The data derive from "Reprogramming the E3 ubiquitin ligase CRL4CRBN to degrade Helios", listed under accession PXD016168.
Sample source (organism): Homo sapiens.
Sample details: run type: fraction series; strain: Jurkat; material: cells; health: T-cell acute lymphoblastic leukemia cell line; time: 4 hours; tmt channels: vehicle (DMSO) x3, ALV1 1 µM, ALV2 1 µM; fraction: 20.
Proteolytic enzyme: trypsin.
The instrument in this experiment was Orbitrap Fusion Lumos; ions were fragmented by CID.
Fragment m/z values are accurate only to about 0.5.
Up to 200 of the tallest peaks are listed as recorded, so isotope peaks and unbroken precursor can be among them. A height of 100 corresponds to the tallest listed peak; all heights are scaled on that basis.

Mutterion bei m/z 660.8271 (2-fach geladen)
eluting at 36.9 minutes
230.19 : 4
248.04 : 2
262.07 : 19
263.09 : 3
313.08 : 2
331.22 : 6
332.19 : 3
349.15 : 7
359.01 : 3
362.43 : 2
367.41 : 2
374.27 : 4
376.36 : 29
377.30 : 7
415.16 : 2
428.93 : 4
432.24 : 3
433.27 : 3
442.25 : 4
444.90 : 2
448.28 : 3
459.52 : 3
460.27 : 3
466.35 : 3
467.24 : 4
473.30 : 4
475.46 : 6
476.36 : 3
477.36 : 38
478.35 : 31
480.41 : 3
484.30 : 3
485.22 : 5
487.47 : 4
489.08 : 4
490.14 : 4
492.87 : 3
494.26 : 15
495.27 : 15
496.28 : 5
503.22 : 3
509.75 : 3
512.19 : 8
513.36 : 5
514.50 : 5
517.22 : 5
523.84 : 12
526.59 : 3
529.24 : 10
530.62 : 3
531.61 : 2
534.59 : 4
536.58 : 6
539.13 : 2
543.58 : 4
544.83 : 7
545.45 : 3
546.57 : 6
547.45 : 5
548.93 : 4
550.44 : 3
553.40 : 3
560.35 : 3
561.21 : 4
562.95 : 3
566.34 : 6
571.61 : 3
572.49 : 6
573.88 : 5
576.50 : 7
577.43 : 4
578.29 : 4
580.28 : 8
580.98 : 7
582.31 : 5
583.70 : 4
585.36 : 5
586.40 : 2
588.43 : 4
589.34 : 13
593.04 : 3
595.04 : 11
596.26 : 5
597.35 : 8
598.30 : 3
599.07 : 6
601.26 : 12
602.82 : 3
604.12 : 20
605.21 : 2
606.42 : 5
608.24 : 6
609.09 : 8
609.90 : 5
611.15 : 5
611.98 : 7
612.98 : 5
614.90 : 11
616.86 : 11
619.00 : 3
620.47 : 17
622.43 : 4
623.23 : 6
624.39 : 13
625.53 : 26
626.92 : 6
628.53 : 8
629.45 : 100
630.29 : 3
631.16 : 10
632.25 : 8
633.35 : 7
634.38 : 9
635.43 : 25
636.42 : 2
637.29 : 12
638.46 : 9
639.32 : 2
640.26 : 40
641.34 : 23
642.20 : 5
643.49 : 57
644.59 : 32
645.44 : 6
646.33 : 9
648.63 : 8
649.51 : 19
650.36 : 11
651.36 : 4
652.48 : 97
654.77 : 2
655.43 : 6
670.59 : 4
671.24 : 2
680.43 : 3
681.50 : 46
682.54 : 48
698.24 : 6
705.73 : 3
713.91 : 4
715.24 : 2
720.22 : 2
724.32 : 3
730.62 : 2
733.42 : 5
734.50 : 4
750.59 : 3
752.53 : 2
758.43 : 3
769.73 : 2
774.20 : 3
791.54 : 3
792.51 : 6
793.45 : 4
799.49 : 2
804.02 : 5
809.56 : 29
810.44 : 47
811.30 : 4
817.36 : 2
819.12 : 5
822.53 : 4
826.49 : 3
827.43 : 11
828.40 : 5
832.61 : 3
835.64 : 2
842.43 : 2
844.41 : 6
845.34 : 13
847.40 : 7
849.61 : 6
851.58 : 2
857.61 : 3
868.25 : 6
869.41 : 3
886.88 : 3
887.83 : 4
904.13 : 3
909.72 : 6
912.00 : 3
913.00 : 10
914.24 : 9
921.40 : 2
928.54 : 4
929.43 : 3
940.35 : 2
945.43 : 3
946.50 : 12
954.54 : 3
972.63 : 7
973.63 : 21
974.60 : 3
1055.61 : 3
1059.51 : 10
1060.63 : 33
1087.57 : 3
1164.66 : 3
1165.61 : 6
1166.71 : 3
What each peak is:
376.36,y1
477.36,y2
624.39,y3
681.50,y4
809.56,y5
972.63,y6
1059.51,y7
604.12,y8++
262.07,b2
349.15,b3
512.19,b4
640.26,b5
844.41,b7
945.43,b8
791.54,y5-H2O
954.54,y6-H2O
595.04,y8-H2O++
494.26,b4-H2O
495.27,b4-NH3
623.23,b5-NH3
827.43,b7-NH3
377.30,y1 iso1
496.28,b4-NH3 iso1
828.40,b7-NH3 iso1
Top hit: NM[Oxidation]SYQGFTK[TMT6plex] (0.99)
Calculated mass: 1319.6383 Da
Mass error: +1.0 ppm
Share of listed intensity explained: 21%
Bond coverage: 8 of 8
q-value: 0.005
Measured neutral mass: 1319.640 Da
Order taken from the database: none